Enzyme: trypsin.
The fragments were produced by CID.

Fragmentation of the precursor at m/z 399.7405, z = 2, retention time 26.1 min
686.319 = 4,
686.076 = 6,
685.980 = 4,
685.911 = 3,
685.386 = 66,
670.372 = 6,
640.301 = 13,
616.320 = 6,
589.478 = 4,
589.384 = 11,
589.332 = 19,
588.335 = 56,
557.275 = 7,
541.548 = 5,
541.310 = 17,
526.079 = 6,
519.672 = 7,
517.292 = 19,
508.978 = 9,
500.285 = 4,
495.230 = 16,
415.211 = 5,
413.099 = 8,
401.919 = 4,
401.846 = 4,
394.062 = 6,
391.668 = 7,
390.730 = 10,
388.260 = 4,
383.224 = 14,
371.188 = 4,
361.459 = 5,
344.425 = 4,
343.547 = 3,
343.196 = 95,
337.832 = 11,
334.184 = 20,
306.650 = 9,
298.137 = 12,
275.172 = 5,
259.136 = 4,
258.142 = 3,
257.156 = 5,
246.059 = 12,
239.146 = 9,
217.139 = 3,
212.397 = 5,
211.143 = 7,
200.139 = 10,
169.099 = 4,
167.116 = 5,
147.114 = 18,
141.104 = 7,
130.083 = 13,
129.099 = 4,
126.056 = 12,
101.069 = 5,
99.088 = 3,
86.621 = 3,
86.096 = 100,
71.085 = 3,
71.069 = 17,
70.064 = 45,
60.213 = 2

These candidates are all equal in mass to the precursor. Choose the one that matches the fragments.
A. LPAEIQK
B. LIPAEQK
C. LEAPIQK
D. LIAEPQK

A, sequence LPAEIQK. The counts of b and y ions that match are 8 for A, 4 for B, 5 for C and 4 for D.

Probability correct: 0.99
Peak annotations: 147.114 is y1, 275.172 is y2, 388.260 is y3, 517.292 is y4, 588.335 is y5, 685.386 is y6, 343.196 is y6++, 211.143 is b2, 258.142 is y2-NH3, 390.730 is precursor-H2O++, 141.104 is int(PA-CO), 169.099 is int(PA), 298.137 is int(PAE), 70.064 is immonium P, 86.096 is immonium L/I